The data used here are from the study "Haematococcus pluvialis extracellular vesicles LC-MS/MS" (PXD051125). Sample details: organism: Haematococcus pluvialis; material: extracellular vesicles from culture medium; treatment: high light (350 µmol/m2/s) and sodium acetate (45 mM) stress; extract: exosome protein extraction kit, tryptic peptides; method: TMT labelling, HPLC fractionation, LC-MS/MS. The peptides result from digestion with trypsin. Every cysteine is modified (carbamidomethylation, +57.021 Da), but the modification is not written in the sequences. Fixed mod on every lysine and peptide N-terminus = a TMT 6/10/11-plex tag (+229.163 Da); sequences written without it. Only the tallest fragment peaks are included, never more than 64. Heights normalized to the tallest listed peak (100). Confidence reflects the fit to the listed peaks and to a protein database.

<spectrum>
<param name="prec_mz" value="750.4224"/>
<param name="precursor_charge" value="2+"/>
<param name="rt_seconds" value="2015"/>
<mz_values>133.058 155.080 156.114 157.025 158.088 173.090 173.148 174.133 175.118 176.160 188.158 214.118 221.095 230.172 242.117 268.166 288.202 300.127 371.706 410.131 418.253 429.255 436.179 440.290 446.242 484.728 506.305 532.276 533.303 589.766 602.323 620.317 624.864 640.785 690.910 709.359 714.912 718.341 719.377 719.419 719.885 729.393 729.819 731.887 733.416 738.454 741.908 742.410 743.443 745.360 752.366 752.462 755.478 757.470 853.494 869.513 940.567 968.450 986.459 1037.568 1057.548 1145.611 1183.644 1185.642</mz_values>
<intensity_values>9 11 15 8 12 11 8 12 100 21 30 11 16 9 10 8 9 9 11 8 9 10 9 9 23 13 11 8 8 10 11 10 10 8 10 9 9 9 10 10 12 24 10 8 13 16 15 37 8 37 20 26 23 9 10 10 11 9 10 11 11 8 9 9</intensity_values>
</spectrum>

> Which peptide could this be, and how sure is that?
SENANPGSLLLR
Probability: 0.99

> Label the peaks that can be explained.
y1	175.118
y2	288.202
int. NAN	300.127
a2	418.253
b2	446.242
y7-NH3	738.454
precursor-NH3^2	741.908
b5	745.360
y7	755.478
y8	869.513
y9	940.567
b8-H2O	968.450
b8	986.459
y10-NH3	1037.568
y11	1183.644

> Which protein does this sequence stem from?
Iron-sulfur cluster assembly protein (HaLaN_28336, A0A6A0AAM9, Haematococcus lacustris), residues 66 to 77.

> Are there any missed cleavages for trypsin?
None were missed.

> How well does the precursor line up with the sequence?
Calc. m/z 750.4226, error -0.3 ppm.